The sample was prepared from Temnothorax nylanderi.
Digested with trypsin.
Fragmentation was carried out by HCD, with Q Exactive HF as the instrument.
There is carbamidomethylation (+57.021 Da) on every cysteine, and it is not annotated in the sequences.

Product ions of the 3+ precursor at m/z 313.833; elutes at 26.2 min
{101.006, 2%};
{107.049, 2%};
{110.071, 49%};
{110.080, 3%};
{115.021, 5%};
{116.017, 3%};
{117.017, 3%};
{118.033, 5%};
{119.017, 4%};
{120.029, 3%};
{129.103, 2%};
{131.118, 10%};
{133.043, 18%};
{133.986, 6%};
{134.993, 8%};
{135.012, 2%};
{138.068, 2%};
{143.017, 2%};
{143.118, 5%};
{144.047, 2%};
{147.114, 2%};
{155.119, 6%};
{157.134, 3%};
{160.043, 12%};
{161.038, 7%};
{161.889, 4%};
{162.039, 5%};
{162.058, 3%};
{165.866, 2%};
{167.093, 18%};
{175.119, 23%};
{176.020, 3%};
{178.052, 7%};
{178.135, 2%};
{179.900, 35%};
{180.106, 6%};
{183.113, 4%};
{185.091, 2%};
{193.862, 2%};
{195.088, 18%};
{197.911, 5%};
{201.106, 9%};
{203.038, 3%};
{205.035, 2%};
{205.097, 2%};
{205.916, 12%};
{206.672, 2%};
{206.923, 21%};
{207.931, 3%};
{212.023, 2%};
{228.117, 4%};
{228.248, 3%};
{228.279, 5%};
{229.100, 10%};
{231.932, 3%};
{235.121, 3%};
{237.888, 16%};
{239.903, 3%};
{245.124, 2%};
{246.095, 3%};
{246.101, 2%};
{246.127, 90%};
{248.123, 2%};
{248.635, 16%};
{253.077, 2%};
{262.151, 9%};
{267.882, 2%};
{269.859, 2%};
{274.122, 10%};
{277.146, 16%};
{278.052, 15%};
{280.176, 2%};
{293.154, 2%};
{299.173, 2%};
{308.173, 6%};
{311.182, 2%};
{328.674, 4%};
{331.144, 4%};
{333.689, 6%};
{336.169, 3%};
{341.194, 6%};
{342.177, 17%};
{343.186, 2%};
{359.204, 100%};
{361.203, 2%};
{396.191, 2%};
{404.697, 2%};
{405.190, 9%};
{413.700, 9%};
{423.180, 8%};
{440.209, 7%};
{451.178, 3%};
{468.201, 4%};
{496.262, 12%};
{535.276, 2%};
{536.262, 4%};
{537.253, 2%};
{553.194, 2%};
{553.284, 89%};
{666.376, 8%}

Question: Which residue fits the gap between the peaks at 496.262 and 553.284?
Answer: A difference of 57.022 is observed; it matches glycine (G), residue mass 57.021.

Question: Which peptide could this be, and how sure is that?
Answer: ICIGHPSR [0.99]

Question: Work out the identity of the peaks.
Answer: {"110.071": "immonium H", "133.043": "immonium C(cam)", "167.093": "internal-GH-CO", "175.119": "y1", "180.106": "y3++", "185.091": "internal-PS", "195.088": "internal-GH", "235.121": "internal-HP", "245.124": "y2-NH3", "246.127": "a2", "248.635": "y4++", "262.151": "y2", "274.122": "b2", "277.146": "y5++", "308.173": "internal-IGH", "331.144": "internal-CIG", "333.689": "y6++", "341.194": "y3-H2O", "342.177": "y3-NH3", "359.204": "y3", "404.697": "y7-H2O++", "405.190": "y7-NH3++", "413.700": "y7++", "468.201": "internal-CIGH", "496.262": "y4", "535.276": "y5-H2O", "536.262": "y5-NH3", "553.284": "y5"}

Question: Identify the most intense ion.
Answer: The ion y3 accounts for m/z 359.204: the last 3 residues (PSR), charge 1+.

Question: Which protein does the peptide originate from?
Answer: Uncharacterized protein LOC112459757 isoform X1 (LOC112459757, A0A6J1QGM3, Temnothorax curvispinosus), residues 195 to 202; it is shared, with other genes numbering 1.